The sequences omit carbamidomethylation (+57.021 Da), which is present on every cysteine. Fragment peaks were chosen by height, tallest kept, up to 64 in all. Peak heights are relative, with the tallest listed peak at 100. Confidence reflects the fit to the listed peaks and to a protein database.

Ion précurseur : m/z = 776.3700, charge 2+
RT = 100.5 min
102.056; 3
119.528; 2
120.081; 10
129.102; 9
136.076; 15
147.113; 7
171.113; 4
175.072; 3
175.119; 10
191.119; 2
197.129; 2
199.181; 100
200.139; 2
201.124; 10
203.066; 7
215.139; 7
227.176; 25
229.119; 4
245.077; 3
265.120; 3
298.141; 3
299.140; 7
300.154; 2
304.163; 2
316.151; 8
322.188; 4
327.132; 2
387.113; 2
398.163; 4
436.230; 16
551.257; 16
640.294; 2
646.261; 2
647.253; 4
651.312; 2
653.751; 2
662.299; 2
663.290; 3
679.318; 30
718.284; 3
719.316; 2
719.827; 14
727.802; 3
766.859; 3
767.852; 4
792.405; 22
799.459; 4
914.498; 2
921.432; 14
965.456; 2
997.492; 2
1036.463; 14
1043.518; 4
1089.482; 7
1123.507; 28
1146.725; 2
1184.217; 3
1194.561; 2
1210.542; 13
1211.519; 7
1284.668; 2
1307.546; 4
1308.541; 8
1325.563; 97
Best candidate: LIN[Deamidated]SSDELQDNFR (confidence 99%)
Modified residues: deamidation on N3 | Formula: C65H102N18O26 | Monoisotopic mass: 1550.7213 Da | Cleavages seen: 12 of 12 | Measured neutral mass: 1550.725 Da | Residues the ladder does not order: none
Peak identities: imm. E at 102.056, imm. F at 120.081, internal-SS at 175.072, y1 at 175.119, a2 at 199.181, internal-IN[Deamidated]-CO at 201.124, internal-N[Deamidated]S at 203.066, b2 at 227.176, internal-IN[Deamidated] at 229.119, internal-DE at 245.077, internal-IN[Deamidated]S-H2O at 298.141, internal-IN[Deamidated]S at 316.151, y2 at 322.188, y3 at 436.230, y4 at 551.257, y5-NH3 at 662.299, y11(2+) at 663.290, y5 at 679.318, y12(2+) at 719.827, parent-NH3(2+) at 767.852, y6 at 792.405, y7 at 921.432, y8 at 1036.463, y9 at 1123.507, y10 at 1210.542, y11-H2O at 1307.546, y11-NH3 at 1308.541, y11 at 1325.563

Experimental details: Organism of origin: Homo sapiens. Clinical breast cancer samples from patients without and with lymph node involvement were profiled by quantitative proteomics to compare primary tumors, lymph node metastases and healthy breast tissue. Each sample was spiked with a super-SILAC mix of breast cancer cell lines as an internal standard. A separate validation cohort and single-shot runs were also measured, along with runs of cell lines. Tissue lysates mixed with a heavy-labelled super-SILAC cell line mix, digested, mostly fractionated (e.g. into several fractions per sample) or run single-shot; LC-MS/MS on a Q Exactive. The sample: material: cell line. The protease here was trypsin. Fragmentation type: HCD.